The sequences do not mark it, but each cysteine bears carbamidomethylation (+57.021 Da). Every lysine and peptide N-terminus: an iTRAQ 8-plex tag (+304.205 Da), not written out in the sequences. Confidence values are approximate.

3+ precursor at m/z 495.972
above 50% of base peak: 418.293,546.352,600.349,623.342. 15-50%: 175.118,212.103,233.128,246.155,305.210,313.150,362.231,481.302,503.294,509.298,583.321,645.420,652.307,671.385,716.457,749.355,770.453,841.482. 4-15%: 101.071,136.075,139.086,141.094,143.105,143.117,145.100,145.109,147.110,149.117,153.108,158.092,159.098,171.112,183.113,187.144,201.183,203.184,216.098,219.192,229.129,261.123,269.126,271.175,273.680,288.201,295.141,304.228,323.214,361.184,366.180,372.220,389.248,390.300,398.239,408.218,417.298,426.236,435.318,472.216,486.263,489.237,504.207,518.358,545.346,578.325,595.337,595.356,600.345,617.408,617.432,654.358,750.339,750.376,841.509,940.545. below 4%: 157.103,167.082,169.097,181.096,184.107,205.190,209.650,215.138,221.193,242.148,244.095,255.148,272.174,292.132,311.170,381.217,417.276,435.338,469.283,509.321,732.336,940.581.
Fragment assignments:
101.071 → immonium Q
143.117 → VA-CO internal
158.092 → y1-NH3+
169.097 → AP internal
171.112 → VA internal
175.118 → y1+
184.107 → PN-CO internal
187.144 → TL-CO internal
212.103 → PN internal
215.138 → TL internal
216.098 → NT internal
242.148 → AVA internal
271.175 → y2-NH3+
288.201 → y2+
305.210 → whole tag
313.150 → PNT internal
372.220 → y3-NH3+
389.248 → y3+
390.300 → a1+
398.239 → QVAV internal
418.293 → b1+
426.236 → PNTL internal
486.263 → y4-NH3+
503.294 → y4+
518.358 → a2+
546.352 → b2+
583.321 → y5-NH3+
600.345 → y5+
617.432 → a3+
645.420 → b3+
654.358 → y6-NH3+
671.385 → y6+
716.457 → b4+
770.453 → y7+
841.482 → y8+
940.545 → y9+
Hits:
1. LQVAVAPNTLR, firm, 99%
Elemental formula: C59[13C]7H116N19[15N]O18 | Cleavages seen: 10 of 10 | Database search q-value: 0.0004 | Neutral mass: 1484.894 Da | Order not fixed by the main ion series: none

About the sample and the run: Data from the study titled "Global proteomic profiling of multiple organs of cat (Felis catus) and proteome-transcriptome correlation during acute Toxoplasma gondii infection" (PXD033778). Organism of origin: Felis catus. Sample details: time: 7 days post-infection. The sample was digested using trypsin. The mass spectrometer used for acquisition was TripleTOF 5600.